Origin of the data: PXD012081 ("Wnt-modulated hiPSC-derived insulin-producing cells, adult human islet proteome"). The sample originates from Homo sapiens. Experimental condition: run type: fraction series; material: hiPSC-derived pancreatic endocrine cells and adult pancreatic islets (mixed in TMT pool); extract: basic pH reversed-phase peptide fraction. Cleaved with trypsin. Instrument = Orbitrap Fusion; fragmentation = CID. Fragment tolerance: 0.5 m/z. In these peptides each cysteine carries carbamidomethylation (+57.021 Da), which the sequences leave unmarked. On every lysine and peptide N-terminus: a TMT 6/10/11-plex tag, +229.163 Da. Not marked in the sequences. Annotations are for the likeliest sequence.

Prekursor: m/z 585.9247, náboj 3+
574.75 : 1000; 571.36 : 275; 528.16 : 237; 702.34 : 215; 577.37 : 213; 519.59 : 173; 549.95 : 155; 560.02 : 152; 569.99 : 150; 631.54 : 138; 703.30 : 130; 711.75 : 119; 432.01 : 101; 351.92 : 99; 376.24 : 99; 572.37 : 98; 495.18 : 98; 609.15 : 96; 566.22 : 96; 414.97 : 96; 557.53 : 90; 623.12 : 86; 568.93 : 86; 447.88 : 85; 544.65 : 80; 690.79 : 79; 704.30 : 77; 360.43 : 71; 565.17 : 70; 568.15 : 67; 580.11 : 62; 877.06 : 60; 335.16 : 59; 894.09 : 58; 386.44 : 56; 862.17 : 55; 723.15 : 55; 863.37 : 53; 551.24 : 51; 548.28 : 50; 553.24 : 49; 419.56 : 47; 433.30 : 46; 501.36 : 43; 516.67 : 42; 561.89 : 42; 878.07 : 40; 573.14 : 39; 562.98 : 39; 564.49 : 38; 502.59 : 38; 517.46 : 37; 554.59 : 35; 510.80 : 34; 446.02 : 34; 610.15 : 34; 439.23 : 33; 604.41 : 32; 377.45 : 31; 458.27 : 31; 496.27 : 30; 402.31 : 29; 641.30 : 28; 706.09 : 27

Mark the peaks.
  335.16 y2
  447.88 y7^2
  458.27 b2
  495.18 y3
  496.27 y3 M+1
  528.16 y8^2
  571.36 b3
  572.37 b3 M+1
  574.75 b8^2
  609.15 y4
  610.15 y4 M+1
  631.54 b9^2
  702.34 b4
  711.75 b10^2
  723.15 y5

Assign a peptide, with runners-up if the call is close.
EVLMCGNNNCCR
Probability correct: 99%

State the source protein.
DNA (cytosine-5)-methyltransferase 3A (DNMT3A, Q9Y6K1), residues 545 to 556.

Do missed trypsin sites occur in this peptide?
Count: 0.

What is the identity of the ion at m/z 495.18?
m/z 495.18 represents y3, namely the last 3 residues (CCR), charge 1+.

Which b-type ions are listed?
b2, b3, b4, b8, b9 and b10.